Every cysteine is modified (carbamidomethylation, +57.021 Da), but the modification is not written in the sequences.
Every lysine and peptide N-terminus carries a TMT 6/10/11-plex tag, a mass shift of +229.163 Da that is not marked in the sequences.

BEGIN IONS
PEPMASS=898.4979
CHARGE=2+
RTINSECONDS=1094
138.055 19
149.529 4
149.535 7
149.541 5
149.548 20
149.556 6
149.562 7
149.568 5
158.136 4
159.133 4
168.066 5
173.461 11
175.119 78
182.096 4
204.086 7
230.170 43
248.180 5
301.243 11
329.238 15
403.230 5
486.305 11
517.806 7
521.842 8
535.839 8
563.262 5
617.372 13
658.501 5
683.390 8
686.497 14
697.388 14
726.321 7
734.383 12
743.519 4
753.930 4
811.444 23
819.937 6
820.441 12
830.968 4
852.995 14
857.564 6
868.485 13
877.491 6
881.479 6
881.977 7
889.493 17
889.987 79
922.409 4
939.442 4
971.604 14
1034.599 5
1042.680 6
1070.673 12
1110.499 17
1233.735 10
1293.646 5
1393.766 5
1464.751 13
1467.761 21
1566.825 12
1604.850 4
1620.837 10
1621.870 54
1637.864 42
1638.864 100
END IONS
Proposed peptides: {"VKGNNVYCLDR": "very high"}
Mods: only the fixed ones
Elemental formula: C72[13C]8H132N20[15N]2O22S
Calculated mass: 1794.9816 Da
Mass error: -0.2 ppm
Intensity explained: 57%
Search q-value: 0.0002
Source protein: Coatomer subunit alpha (COPA, P53621)
Residues: 573-583
Fragment ions:
* 175.12 = y1
* 403.23 = y3
* 563.26 = y4
* 726.32 = y5
* 939.44 = y7
* 1110.50 = y9
* 1467.76 = y10
* 734.38 = y10++
* 329.24 = b1
* 686.50 = b2
* 743.52 = b3
* 857.56 = b4
* 971.60 = b5
* 486.31 = b5++
* 1070.67 = b6
* 535.84 = b6++
* 1233.74 = b7
* 617.37 = b7++
* 1393.77 = b8
* 697.39 = b8++
* 753.93 = b9++
* 1621.87 = b10
* 811.44 = b10++
* 922.41 = y7-NH3
* 1604.85 = b10-NH3
* 301.24 = a1
* 658.50 = a2
* 1042.68 = a6
* 889.49 = precursor-H2O++
* 889.99 = precursor-NH3++
* 230.17 = intact tag

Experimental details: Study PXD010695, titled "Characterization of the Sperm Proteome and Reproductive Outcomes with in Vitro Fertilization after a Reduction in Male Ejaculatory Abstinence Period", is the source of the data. Organism(s): Homo sapiens. Protease: trypsin. Spectra were recorded on Orbitrap Fusion using HCD fragmentation.